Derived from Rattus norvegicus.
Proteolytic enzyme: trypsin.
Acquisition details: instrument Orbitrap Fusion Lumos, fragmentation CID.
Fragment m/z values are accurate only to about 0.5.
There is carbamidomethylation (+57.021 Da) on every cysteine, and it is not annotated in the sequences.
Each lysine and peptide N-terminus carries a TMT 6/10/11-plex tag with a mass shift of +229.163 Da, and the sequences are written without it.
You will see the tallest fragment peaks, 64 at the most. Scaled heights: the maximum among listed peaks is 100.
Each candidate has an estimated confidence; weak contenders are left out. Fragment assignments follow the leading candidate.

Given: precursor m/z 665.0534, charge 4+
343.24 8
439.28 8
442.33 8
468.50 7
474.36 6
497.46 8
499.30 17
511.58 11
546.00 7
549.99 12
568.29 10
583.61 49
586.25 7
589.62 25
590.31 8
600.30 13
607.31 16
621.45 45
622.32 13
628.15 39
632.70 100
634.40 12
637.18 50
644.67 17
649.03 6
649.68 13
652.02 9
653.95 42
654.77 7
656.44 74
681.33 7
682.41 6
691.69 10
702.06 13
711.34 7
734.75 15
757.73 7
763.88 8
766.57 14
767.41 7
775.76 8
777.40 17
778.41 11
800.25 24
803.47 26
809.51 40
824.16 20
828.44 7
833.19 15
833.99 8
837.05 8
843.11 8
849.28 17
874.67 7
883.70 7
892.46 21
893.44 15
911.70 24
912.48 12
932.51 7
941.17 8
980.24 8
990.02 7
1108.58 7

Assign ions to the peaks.
586.25	y5
775.76	y13(2+)
833.19	y14(2+)
883.70	y15(2+)
941.17	y16(2+)
343.24	b1
442.33	b2
499.30	b3
777.40	b5
892.46	b6
911.70	b14(2+)
980.24	b15(2+)
568.29	y5-18
681.33	y6-18
634.40	a4
439.28	y4-18 or y11-18(3+)
653.95	b10-18(2+) or b15(3+)
778.41	b5 13C
893.44	b6 13C

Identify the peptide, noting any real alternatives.
1. IVGYDDTDESHCAEHIESHTL (prob. 0.99)

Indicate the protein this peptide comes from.
Perilipin (Plin2, A0A8I6AJ35), residues 319 to 339.